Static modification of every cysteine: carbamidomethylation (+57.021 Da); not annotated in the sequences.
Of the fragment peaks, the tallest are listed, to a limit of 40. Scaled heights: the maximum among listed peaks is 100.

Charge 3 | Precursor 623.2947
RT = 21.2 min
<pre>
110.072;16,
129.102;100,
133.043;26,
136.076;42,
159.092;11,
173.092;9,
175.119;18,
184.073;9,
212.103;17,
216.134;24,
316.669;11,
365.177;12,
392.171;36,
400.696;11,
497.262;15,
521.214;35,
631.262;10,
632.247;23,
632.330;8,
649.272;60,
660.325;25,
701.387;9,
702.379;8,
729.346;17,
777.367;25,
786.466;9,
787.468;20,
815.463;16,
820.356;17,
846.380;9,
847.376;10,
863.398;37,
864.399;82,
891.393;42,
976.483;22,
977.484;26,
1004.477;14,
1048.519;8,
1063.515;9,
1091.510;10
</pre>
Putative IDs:
1. RPGWYCALSKQEGCR (99%)
Formula: C79H122N26O23S2
Monoisotopic mass: 1866.8618 Da
Mass error: +0.3 ppm
Share of listed intensity explained: 70%
Protein match: Tumor necrosis factor receptor superfamily member 1B (TNFRSF1B, P20333)
Location: 121-135
Observed mass: 1866.862 Da
Residues whose order the peaks leave open: R1-W4, G13-C14
Ion assignments: 175.119 (y1) | 392.171 (y3) | 521.214 (y4) | 649.272 (y5) | 777.367 (y6) | 864.399 (y7) | 977.484 (y8) | 1048.519 (y9) | 497.262 (b4) | 660.325 (b5) | 820.356 (b6) | 891.393 (b7) | 1004.477 (b8) | 1091.510 (b9) | 847.376 (b14++) | 631.262 (y5-H2O) | 632.247 (y5-NH3) | 632.330 (a5) | 863.398 (a7) | 976.483 (a8) | 1063.515 (a9) | 216.134 (int(SK)) | 133.043 (imm C(cam)) | 136.076 (imm Y) | 159.092 (imm W)

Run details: This one is from Homo sapiens. HLA-DQ was affinity purified with anti-DQ antibody SPV-L3, and peptides were acid eluted and desalted on C18 tips. Analysis used nano-LC on a PepMap C18 15 cm column with a 45 min gradient, Q Exactive data-dependent MS/MS, and MaxQuant label-free quantification. The sample: strain: EBV-transformed B-lymphoblastoid cell line; material: cells; medium: RPMI with 10% fetal calf serum; extract: HLA-DQ bound peptides, anti-DQ affinity purification and acid elution; method: nano-LC C18, Q Exactive data-dependent acquisition, positive mode. The data were collected using HCD fragmentation.